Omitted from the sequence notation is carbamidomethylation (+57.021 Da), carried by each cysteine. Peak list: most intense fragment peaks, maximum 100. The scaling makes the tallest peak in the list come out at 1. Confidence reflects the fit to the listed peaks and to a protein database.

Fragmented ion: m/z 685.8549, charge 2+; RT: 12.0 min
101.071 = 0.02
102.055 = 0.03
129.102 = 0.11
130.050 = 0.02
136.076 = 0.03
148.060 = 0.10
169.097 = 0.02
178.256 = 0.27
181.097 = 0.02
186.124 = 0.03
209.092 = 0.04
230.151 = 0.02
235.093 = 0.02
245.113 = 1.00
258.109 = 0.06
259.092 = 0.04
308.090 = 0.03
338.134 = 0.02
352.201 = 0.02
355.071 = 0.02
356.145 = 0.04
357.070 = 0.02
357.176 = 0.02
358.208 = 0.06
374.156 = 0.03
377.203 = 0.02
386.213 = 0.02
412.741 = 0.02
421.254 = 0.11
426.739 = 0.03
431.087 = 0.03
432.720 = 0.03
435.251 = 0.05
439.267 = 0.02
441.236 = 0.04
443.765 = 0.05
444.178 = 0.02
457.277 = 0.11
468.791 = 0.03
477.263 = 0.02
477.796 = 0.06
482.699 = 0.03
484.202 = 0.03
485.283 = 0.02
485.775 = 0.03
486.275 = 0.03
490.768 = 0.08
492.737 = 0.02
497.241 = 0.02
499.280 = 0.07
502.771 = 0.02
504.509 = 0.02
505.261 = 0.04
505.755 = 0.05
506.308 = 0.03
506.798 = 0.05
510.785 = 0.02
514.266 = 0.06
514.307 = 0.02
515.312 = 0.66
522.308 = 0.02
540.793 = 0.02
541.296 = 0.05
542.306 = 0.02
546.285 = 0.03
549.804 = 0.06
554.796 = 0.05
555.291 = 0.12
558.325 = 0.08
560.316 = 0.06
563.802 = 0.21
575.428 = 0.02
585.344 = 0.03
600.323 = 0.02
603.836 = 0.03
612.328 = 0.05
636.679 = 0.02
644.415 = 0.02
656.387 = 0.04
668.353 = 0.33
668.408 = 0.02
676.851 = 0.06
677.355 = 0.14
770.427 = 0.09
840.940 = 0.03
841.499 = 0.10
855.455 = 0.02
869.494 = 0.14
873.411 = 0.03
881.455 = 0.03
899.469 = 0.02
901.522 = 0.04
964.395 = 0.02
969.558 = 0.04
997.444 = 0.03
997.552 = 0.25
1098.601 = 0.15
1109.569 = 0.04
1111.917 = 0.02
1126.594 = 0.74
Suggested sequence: SARAKAANVQEPE (confidence 99%)
Mods: none
Intensity explained: 51%
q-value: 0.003
Neutral mass: 1369.695 Da
Peptide ends: one end was not made by the enzyme
Residues whose order the peaks leave open: S1-A4
Peak identities: immonium Q = 101.071 | immonium E = 102.055 | y1-H2O = 130.050 | y1 = 148.060 | y2 = 245.113 | internal QE = 258.109 | y3-H2O = 356.145 | internal VQE = 357.176 | y3 = 374.156 | b8-NH3(2+) = 377.203 | b4 = 386.213 | b9-NH3(2+) = 426.739 | b9(2+) = 435.251 | y4-H2O = 484.202 | b10-NH3(2+) = 490.768 | b10(2+) = 499.280 | b5 = 514.307 | b11-H2O(2+) = 554.796 | b11-NH3(2+) = 555.291 | b11(2+) = 563.802 | b6 = 585.344 | b12(2+) = 612.328 | b7 = 656.387 | parent-H2O(2+) = 676.851 | b8 = 770.427 | a9 = 841.499 | b9 = 869.494 | a10 = 969.558 | b10 = 997.552 | a11 = 1098.601 | b11-NH3 = 1109.569 | b11 = 1126.594

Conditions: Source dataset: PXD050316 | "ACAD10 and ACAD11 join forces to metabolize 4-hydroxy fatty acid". Taxonomy: Homo sapiens. The study examines how ACAD10 and ACAD11 metabolize 4-hydroxy fatty acids and how ACAD10 is internally cleaved during maturation. This dataset contains proteomic analysis of HA-tagged ACAD10 pulled down from HepG2 cells, used to map the internal cleavage site of ACAD10 by searching with trypsin or GluC (semi-specific) digestion settings. Recorded for this sample: material: cell lysate affinity pull-down; extract: anti-HA pull-down. Digestion: Glu-C. Instrument: Orbitrap Fusion Lumos (fragmentation by HCD).